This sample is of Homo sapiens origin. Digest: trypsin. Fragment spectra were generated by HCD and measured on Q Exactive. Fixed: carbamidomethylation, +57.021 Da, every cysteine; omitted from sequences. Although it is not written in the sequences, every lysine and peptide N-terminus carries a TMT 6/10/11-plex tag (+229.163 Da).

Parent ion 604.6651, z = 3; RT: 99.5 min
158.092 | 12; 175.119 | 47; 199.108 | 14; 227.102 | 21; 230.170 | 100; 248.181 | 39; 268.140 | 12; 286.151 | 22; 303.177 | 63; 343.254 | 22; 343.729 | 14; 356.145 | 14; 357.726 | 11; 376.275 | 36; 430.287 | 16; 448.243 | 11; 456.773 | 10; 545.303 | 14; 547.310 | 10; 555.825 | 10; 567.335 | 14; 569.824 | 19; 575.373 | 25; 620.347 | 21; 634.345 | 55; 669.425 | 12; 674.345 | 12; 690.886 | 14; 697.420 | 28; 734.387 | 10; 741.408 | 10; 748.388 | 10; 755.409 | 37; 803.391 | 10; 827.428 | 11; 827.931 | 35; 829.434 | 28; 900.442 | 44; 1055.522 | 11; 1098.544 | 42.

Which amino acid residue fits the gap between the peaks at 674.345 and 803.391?
Between the peaks lies a gap of 129.046, matching glutamate (E), for which the residue mass is 129.043.

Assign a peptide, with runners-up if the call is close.
LSQRPTPEELEQR (99%)

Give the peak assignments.
- y1-NH3+, 158.092
- y1+, 175.119
- int PT, 199.108
- int PE, 227.102
- cleaved tag, 230.170
- y2-NH3+, 286.151
- y2+, 303.177
- b1+, 343.254
- int PEE, 356.145
- b4++, 357.726
- b2+, 430.287
- b6++, 456.773
- y4+, 545.303
- b8++, 569.824
- b9++, 634.345
- y5+, 674.345
- b10++, 690.886
- b4-NH3+, 697.420
- b11++, 755.409
- y6+, 803.391
- y7+, 900.442
- y9+, 1098.544

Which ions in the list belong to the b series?
b1, b2, b4, b6, b8, b9, b10 and b11.

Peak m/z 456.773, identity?
The signal at m/z 456.773 corresponds to b6++, namely the first 6 residues (LSQRPT), charge 2+.

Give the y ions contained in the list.
y1, y2, y4, y5, y6, y7 and y9.

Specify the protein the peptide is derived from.
Phosphatase and actin regulator 4 (PHACTR4, Q8IZ21), residues 589 to 601.